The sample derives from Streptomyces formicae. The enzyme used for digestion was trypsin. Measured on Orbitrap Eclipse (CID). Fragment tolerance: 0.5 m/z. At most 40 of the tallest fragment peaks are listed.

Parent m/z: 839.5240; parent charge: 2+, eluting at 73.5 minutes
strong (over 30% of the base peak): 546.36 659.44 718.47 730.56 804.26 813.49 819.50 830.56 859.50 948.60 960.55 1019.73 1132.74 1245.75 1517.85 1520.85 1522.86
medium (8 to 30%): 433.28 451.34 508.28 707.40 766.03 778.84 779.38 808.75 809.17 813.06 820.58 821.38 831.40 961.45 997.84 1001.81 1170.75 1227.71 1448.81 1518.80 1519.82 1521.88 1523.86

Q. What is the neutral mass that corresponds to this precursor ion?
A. 1677.033 Da, i.e. (m/z − 1.00728) × 2.

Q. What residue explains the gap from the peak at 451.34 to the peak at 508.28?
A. Difference 56.94, in line with glycine (G) (residue mass 57.02).

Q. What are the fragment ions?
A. 451.34 [y(1) +K(tmtpro)] | 508.28 [y(2) +G] | 718.47 [y(4) +PL] | 819.50 [y(5) +T] | 948.60 [y(6) +E] | 1019.73 [y(7) +A] | 1132.74 [y(8) +I] | 1245.75 [y(9) +I] | 433.28 [b(1) +(tmtpro)-Q] | 546.36 [b(2) +I] | 659.44 [b(3) +I] | 730.56 [b(4) +A] | 859.50 [b(5) +E] | 960.55 [b(6) +T] | 1170.75 [b(8) +PL] | 1227.71 [b(9) +G] | 830.56 [precursor-H2O++] | 820.58 [y(5) iso1] | 961.45 [b(6) iso1]

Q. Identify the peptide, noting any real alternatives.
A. (tmtpro)-QIIAETPLGK(tmtpro) (very strong, 99%)